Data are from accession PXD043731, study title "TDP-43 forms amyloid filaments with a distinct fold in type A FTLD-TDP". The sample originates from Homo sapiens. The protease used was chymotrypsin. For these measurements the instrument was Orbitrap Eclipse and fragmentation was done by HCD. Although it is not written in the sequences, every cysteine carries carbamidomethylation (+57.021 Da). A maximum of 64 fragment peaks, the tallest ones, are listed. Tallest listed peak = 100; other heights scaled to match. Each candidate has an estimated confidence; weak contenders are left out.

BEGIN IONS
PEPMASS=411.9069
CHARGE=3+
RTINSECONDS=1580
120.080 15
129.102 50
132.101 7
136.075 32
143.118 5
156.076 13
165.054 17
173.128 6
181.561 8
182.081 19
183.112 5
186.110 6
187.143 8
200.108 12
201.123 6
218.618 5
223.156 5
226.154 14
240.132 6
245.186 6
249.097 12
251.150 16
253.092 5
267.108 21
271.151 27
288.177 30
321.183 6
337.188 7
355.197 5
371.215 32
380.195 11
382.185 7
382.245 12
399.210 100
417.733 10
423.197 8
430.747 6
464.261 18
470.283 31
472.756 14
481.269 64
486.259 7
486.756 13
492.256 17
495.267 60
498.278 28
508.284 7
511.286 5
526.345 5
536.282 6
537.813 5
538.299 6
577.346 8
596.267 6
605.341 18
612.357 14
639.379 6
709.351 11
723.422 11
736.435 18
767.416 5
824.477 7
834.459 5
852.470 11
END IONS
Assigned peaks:
| m/z | ion |
|---|---|
| 132.101 | y1 +L |
| 245.186 | y2 +L |
| 382.245 | y3 +H |
| 511.286 | y4 +E |
| 639.379 | y5 +K |
| 736.435 | y6 +P |
| 271.151 | b2 +RN |
| 399.210 | b3 +Q |
| 200.108 | b3++ |
| 498.278 | b4 +V |
| 723.422 | b6 +PK |
| 852.470 | b7 +E |
| 495.267 | b8++ +H |
| 382.185 | b3-NH3 |
| 834.459 | b7-H2O |
| 417.733 | b7-H2O++ |
| 486.259 | b8-H2O++ |
| 486.756 | b8-NH3++ |
| 371.215 | a3 |
| 470.283 | a4 |
| 824.477 | a7 |
| 337.188 | int PKE-H2O |
| 355.197 | int PKE |
| 380.195 | int EHL |
| 492.256 | int PKEH |
| 508.284 | int KEHL |
| 605.341 | int PKEHL |
Rank 1: RNQVPKEHLL (very high, 99%)
Calculated mass: 1232.6990 Da
Matched intensity: 49%
Bond coverage: 8 of 9
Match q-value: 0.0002
Source protein: Exportin-2 (CSE1L, P55060)
Location: 492-501
Protein's organism: Homo sapiens
Neutral mass: 1232.699 Da
Order not shown by the fragments: R1-N2